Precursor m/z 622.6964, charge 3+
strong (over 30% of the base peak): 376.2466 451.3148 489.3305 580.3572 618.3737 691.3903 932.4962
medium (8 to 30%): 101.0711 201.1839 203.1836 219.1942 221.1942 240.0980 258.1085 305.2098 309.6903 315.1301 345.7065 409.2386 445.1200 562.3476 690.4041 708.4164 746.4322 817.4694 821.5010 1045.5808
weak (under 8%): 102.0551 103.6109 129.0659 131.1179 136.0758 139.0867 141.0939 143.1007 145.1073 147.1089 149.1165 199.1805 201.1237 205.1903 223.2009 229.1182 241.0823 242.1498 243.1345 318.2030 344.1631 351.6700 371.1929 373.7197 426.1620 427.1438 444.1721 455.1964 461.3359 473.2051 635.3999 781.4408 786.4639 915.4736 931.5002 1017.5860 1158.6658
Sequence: (itraq8)-AIEQADLLQEK(itraq8)
Match confidence: 99%
Calculated monoisotopic mass: 1865.0720 Da; Mass error: -2.5 ppm; Intensity explained: 74%; Cleavages seen: 10 of 10; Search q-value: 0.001; Protein match: AP complex subunit sigma (Ap1s2, A6K2M3); Observed mass: 1865.067 Da
Fragment annotation:
451.3148 → y1
580.3572 → y2
708.4164 → y3
821.5010 → y4
376.2466 → b1
489.3305 → b2
618.3737 → b3
746.4322 → b4
817.4694 → b5
932.4962 → b6
1045.5808 → b7
1158.6658 → b8
562.3476 → y2-H2O
690.4041 → y3-H2O
691.3903 → y3-NH3
345.7065 → y3-H2O(2+)
915.4736 → b6-NH3
461.3359 → a2
1017.5860 → a7
201.1237 → internal-DL-CO
229.1182 → internal-DL
240.0980 → internal-EQ-H2O
242.1498 → internal-LQ
243.1345 → internal-IE
258.1085 → internal-EQ
315.1301 → internal-QAD
371.1929 → internal-IEQ
444.1721 → internal-EQAD
101.0711 → immonium Q
102.0551 → immonium E
305.2098 → whole tag

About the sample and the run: Sample source (organism): Rattus rattus. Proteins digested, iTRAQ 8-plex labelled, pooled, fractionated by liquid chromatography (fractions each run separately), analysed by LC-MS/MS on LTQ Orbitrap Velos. Conditions of this sample: material: INS-1E insulinoma cells; strain: INS-1E. Enzyme: trypsin. Instrument = LTQ Orbitrap Velos; fragmentation = HCD.